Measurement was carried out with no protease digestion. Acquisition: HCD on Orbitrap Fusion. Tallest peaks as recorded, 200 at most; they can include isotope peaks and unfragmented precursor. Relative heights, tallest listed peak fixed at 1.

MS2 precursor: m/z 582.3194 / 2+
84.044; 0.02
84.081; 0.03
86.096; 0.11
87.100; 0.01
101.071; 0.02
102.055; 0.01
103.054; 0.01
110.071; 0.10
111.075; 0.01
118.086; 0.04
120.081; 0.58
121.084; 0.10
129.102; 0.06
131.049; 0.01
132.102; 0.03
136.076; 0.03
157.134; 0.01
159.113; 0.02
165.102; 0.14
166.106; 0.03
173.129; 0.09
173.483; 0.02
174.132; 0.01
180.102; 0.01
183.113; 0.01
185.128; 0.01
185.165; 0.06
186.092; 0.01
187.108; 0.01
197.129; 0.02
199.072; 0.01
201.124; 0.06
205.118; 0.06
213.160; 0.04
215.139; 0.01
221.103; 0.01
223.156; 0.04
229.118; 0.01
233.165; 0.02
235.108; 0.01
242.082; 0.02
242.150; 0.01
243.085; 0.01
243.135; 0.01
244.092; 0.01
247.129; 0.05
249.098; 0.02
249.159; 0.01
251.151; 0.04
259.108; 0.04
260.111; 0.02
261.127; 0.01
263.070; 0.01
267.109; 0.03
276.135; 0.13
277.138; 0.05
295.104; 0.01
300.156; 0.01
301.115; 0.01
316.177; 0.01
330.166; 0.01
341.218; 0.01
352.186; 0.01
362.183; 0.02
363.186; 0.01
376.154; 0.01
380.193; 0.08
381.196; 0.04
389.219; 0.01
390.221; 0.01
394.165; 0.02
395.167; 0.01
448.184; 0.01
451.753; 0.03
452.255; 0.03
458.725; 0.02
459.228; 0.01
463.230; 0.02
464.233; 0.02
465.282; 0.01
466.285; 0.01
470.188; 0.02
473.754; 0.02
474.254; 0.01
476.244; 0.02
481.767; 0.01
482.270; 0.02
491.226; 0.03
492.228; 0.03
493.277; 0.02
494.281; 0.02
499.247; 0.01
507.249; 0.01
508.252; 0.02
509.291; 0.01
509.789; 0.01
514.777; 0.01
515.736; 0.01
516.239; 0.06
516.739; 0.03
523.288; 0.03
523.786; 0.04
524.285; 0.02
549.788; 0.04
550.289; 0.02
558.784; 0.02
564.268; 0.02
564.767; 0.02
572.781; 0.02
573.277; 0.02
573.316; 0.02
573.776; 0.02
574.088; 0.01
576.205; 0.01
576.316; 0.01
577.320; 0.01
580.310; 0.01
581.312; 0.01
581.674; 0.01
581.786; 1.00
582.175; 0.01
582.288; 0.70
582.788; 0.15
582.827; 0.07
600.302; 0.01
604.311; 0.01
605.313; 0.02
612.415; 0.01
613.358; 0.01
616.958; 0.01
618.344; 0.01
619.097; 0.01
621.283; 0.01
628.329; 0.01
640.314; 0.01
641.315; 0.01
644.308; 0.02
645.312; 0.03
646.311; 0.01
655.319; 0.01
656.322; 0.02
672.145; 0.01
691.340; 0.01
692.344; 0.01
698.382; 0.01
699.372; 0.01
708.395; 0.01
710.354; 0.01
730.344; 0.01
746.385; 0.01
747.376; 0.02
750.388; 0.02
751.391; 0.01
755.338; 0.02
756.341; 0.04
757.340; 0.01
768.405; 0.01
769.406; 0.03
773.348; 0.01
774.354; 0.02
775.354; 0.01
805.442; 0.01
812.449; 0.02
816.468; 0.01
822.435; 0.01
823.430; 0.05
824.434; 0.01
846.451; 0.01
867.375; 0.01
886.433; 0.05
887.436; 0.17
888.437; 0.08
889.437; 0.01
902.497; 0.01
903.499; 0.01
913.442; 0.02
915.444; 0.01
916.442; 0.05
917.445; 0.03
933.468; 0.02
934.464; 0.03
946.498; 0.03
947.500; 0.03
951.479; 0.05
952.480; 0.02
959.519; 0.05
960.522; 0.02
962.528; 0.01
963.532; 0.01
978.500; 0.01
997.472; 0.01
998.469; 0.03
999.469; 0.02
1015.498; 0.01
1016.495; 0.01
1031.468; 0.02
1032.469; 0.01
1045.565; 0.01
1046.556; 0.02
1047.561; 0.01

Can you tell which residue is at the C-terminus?
Residue: valine (V).

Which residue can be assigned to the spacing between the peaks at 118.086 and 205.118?
A gap of 87.032 fits serine (S), residue mass 87.032.

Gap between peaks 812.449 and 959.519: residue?
The gap is 147.070, which matches phenylalanine (F), residue mass 147.068.

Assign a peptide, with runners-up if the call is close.
* VLQDKDLFSV, probability 99%

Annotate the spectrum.
118.086 (y1); 205.118 (y2); 352.186 (y3); 708.395 (y6); 823.430 (y7); 951.479 (y8); 476.244 (y8^2); 213.160 (b2); 341.218 (b3); 699.372 (b6); 812.449 (b7); 959.519 (b8); 1046.556 (b9); 523.786 (b9^2); 187.108 (y2-H2O); 933.468 (y8-H2O); 934.464 (y8-NH3); 514.777 (b9-H2O^2); 185.165 (a2); 573.316 (precursor-H2O^2); 84.044 (imm. Q-NH3); 84.081 (imm. K-NH3); 86.096 (imm. L/I); 101.071 (imm. Q); 120.081 (imm. F); 87.100 (imm. L/I 13C); 121.084 (imm. F 13C); 524.285 (b9^2 13C); 824.434 (y7 13C); 952.480 (y8 13C); 960.522 (b8 13C); 1047.561 (b9 13C)
Apparently also in the isolation window: FQLEHIM[Oxidation]DL (2+), giving 132.102 (y1); 247.129 (y2); 276.135 (b2); 389.219 (b3); 394.165 (y3); 507.249 (y4); 644.308 (y5); 655.319 (b5); 768.405 (b6); 773.348 (y6); 886.433 (y7); 915.444 (b7)